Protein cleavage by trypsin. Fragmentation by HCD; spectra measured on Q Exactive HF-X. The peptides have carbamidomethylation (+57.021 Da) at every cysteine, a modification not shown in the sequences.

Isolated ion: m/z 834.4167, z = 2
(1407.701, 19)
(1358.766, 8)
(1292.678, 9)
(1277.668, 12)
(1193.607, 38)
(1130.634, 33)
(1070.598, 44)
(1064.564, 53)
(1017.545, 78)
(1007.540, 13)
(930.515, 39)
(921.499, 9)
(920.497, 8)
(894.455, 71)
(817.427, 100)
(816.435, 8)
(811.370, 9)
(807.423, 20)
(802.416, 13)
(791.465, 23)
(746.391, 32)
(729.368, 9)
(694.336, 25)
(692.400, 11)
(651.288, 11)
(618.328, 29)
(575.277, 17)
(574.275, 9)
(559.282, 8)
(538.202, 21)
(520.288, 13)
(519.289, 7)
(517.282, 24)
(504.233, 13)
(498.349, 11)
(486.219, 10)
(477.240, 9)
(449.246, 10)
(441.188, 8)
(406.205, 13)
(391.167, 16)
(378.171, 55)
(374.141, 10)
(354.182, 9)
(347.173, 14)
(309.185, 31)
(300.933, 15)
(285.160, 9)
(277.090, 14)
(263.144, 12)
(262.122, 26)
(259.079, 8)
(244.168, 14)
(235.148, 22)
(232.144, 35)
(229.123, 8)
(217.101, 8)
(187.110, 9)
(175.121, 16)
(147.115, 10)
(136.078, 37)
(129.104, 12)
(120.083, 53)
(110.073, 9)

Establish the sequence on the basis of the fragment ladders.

The neutral mass calculated from the precursor m/z 834.4167 and charge 2+ is 1666.819 Da.

The y series goes from the C-terminus, and its starting value is water plus a proton (19.018):
y1 175.121: +156.103 = R
y2 232.144: +57.023 = G
y3 347.173: +115.029 = D
y5 517.282: +170.109 = a gap (could be A + V, or G + L/I, in either order)
y6 618.328: +101.046 = T
y7 746.391: +128.063 = Q
y8 817.427: +71.036 = A
y9 930.515: +113.088 = L/I
y10 1017.545: +87.030 = S
y11 1130.634: +113.089 = L/I
y12 1277.668: +147.034 = M(+15.99)
Step from the final y ion to the whole peptide (MH+): 390.16 = an unassigned stretch

b series | from N-terminus | start H+ (1.007):
b2 262.122: +261.115 = a gap (could be F + N, in either order)
b3 391.167: +129.045 = E
b4 538.202: +147.035 = M(+15.99)
b5 651.288: +113.086 = L/I

Partial sequence: <gap 261.115>EM(+15.99)LSLAQT<gap 170.109>DGR. I and L are not distinguished.

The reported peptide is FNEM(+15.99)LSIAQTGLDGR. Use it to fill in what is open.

261.115: FN, 261.111 by calculation
170.109: GL, 170.106 by calculation
Its calculated mass is 1666.798 Da, and the precursor gives 1666.819.

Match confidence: near certain
Fragment matches: y1 at 175.12; y2 at 232.14; y3 at 347.17; y5 at 517.28; y6 at 618.33; y7 at 746.39; y8 at 817.43; y9 at 930.52; y10 at 1017.55; y11 at 1130.63; y12 at 1277.67; b2 at 262.12; b3 at 391.17; b4 at 538.20; b5 at 651.29; y7-NH3 at 729.37; b3-NH3 at 374.14; precursor-CH4SO++ at 802.42; internal LD at 229.12; internal EM(+15.99)-H2O at 259.08; internal EM(+15.99) at 277.09; imm. F at 120.08